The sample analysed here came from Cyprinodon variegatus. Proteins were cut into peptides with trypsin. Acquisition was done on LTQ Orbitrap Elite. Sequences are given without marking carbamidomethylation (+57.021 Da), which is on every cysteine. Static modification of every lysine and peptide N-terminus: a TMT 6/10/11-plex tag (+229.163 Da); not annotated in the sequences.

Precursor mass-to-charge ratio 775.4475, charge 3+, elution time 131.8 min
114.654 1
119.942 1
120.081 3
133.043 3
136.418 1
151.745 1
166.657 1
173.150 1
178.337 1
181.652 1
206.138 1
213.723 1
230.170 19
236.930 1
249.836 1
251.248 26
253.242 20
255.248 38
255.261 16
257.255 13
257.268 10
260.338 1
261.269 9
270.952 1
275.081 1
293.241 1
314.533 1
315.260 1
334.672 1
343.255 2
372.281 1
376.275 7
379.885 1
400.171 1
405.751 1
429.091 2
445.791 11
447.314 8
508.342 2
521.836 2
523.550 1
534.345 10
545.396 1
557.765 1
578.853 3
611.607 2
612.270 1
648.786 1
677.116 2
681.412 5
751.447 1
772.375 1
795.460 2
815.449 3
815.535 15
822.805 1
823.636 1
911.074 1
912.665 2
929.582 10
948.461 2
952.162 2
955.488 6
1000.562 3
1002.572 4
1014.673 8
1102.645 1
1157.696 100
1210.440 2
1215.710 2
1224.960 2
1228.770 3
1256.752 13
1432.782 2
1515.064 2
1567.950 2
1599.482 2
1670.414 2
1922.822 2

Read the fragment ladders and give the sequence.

Taking the precursor at m/z 775.4475 with its charge of 3+, we get a neutral mass of 2323.321 Da.

Take water plus a proton (19.018) as the start and read the y series from the C-terminus:
y1 376.275: +357.257 = K(+229.16)
y2 447.314: +71.039 = A
y3 534.345: +87.031 = S
y4 681.412: +147.067 = F
y5 795.460: +114.048 = N
y6 955.488: +160.028 = C(+57.02)
From the final y ion to the full peptide (MH+): 1368.84 = an unresolved gap

b ladder from the N-terminus, baseline proton = 1.007:
b1 343.255: +342.248 = L/I with the terminal +229.16
b3 815.535: +472.280 = a gap, perhaps D + K(+229.16)
b4 929.582: +114.047 = N
b6 1157.696: +228.114 = a gap, perhaps D + L/I, or E + V
b7 1256.752: +99.056 = V

The complement of y 955.488 lies 113.10 from b 1256.752: L/I

That gives L[gap 472.280]N[gap 228.114]VLCNFSAK; these steps do not settle the rest. L = Leu or Ile.

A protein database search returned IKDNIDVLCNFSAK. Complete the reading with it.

472.280: K(tmt)D, 472.285 by calculation
228.114: ID, 228.111 by calculation
The whole peptide comes to 2323.318 Da, against 2323.321 measured.

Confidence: high, 99%
Annotation:
1157.696 b6+
230.170 tag ion
815.535 b3+
1256.752 b7+
534.345 y3+
929.582 b4+
447.314 y2+
376.275 y1+
955.488 y6+
681.412 y4+
120.081 immonium F
133.043 immonium C(cam)
1228.770 a7+
795.460 y5+
521.836 b5++
343.255 b1+
275.081 int(CN)
315.260 a1+